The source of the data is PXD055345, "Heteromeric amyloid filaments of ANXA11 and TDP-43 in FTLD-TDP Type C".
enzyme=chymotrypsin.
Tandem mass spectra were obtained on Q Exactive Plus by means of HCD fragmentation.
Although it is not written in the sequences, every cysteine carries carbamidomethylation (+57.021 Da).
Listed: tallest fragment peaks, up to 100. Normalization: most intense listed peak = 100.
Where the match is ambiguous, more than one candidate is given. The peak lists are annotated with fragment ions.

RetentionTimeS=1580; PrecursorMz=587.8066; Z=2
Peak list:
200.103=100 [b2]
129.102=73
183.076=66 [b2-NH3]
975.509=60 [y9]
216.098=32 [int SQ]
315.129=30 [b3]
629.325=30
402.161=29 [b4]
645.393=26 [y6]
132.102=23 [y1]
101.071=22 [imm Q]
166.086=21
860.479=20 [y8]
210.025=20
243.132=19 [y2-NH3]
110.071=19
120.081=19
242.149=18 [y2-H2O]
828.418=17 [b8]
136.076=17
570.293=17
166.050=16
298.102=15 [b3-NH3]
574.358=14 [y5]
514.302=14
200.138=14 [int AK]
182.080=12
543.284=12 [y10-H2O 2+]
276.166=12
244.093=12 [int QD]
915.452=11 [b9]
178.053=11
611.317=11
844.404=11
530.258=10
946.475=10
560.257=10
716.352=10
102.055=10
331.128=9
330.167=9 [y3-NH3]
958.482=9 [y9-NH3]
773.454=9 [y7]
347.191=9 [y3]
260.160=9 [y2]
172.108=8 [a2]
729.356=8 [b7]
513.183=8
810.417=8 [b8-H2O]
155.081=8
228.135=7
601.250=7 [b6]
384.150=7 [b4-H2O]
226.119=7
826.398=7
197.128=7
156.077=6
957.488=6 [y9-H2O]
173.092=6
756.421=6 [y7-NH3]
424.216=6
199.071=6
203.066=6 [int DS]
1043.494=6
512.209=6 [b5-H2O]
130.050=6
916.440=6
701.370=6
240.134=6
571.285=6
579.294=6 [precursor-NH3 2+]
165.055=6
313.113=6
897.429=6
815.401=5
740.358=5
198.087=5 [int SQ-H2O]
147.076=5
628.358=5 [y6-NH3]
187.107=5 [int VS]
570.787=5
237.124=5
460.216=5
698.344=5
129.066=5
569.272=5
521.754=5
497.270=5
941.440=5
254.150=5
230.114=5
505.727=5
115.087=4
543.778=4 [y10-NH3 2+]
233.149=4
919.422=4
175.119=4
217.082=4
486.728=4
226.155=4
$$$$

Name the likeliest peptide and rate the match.
#1 AQDSQAKVSQL, 99%

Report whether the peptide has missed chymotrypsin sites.
No missed sites.

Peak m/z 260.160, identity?
The signal at m/z 260.160 corresponds to y2, namely the last 2 residues (QL), charge 1+.

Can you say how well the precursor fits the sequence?
The theoretical value, m/z 587.8068, yields a relative error of -0.3 ppm.

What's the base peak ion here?
The ion b2 accounts for m/z 200.103: the first 2 residues (AQ), charge 1+.